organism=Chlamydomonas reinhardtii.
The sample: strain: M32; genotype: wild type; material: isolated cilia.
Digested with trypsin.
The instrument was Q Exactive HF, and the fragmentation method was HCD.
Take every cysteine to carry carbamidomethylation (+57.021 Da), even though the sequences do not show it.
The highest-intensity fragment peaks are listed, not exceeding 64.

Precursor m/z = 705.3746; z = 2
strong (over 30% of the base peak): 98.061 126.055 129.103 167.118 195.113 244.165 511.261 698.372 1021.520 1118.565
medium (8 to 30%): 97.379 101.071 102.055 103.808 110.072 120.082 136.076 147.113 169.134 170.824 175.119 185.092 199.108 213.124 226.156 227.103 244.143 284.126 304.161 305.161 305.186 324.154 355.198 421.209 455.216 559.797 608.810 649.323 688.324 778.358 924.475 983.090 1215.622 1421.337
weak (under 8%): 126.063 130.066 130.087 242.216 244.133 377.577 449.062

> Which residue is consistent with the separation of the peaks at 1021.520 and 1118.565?
The peaks are 97.045 apart, matching proline (P) with residue mass 97.053.

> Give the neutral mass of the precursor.
Taking the proton mass 1.00728 off the m/z and then multiplying by 2 gives 1408.735 Da.

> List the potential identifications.
PPPPPPEPVEEPK (prob. 0.99)

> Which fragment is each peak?
y1+ +K	147.113
y2+ +P	244.165
y6+	698.372
y8+ +PE	924.475
y9+ +P	1021.520
y9++	511.261
y10+ +P	1118.565
y10++	559.797
y11+ +P	1215.622
b2+ +PP	195.113
y1-H2O+	129.103
y1-NH3+	130.087
y2-H2O+	226.156
y3-H2O+	355.198
a2+	167.118
PPE internal	324.154
PPPE internal	421.209
EPVE internal	455.216
PPEPVE internal	649.323
imm(E)	102.055

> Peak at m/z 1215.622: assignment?
m/z 1215.622 corresponds to y11+, i.e. the last 11 residues (PPPPEPVEEPK), charge 1+.